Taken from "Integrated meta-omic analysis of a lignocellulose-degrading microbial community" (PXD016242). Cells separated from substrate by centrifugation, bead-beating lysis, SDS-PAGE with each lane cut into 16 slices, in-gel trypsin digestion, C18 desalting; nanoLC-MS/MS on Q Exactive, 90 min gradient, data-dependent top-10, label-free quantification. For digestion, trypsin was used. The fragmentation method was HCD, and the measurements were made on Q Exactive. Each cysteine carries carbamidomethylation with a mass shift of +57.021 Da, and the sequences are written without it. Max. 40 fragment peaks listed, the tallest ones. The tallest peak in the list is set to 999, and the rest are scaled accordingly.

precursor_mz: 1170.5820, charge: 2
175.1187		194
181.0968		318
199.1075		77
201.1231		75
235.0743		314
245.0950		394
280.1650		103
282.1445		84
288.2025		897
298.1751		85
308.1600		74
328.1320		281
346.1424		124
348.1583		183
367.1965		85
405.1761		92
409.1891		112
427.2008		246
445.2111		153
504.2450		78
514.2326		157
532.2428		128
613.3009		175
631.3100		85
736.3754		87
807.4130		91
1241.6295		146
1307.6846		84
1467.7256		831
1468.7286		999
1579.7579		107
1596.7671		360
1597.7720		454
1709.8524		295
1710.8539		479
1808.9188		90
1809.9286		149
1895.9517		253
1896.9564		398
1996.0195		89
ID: M(+15.99)PTVSVIEPEGTYLAWFDIR
How sure: confident, 99%
Not ruled out: none
PTMs: oxidation on M1; Calculated mass: 2339.1508 Da; Precursor error: -0.6 ppm; Matched intensity: 88%; Bond coverage: 12 of 19; Taxon: Coprothermobacter proteolyticus; Observed mass: 2339.149 Da; Order taken from the database: M1-P2, P9-E10, G11-L14, W16-D18
What each peak is: y12 M+1 (1468.7286), y2 (288.2025), y12 (1467.7256), y14 M+1 (1710.8539), y13 M+1 (1597.7720), y16 M+1 (1896.9564), b2 (245.0950), y13 (1596.7671), b2-64 (181.0968), y14 (1709.8524), b3-18 (328.1320), y16 (1895.9517), b4-18 (427.2008), y1 (175.1187), b6-18 (613.3009), b5-18 (514.2326), b4 (445.2111), y15 M+1 (1809.9286), y10 (1241.6295), b5 (532.2428), b3 (346.1424), int PTV-18 (280.1650), y6 (807.4130), y15 (1808.9188), y5 (736.3754), int PTV (298.1751), b6 (631.3100), b3-64 (282.1445), a5 (504.2450), int PT (199.1075), int TV (201.1231)